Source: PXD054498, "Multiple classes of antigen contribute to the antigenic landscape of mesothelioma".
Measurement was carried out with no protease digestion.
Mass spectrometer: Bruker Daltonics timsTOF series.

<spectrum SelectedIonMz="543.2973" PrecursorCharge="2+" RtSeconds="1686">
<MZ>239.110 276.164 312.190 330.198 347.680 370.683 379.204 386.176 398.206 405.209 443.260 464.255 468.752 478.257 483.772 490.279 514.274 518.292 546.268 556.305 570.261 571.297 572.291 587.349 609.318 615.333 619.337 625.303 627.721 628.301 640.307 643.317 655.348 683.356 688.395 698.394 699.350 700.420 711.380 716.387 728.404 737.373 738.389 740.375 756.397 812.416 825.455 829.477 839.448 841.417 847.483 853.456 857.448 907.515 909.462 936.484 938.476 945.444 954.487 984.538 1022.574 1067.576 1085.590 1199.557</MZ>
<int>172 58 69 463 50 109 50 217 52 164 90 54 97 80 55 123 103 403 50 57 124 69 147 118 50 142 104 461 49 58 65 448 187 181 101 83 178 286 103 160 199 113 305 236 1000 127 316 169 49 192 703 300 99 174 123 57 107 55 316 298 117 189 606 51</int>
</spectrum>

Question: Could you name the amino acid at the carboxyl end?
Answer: Leucine or isoleucine [L/I].

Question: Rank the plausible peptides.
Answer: THFKELPTL
Match probability: 99%

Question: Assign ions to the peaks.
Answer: 756.40 [b6] | 847.48 [y7] | 1085.59 [prec] | 330.20 [y3] | 625.30 [b5-H2O] | 643.32 [b5] | 518.29 [int(FKEL)] | 825.46 [a7] | 954.49 [b8] | 738.39 [b6-H2O] | 853.46 [b7] | 984.54 [y8] | 700.42 [y6] | 386.18 [b3] | 728.40 [a6] | 239.11 [b2] | 829.48 [y7-H2O] | 405.21 [int(FKE)] | 514.27 [b4] | 468.75 [b8-H2O^2+] | 312.19 [y3-H2O] | 276.16 [int(FK)] | 936.48 [b8-H2O] | 483.77 [y8-H2O^2+]

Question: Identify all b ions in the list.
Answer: b2, b3, b4, b5, b6, b7 and b8.

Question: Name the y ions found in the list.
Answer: y3, y6, y7 and y8.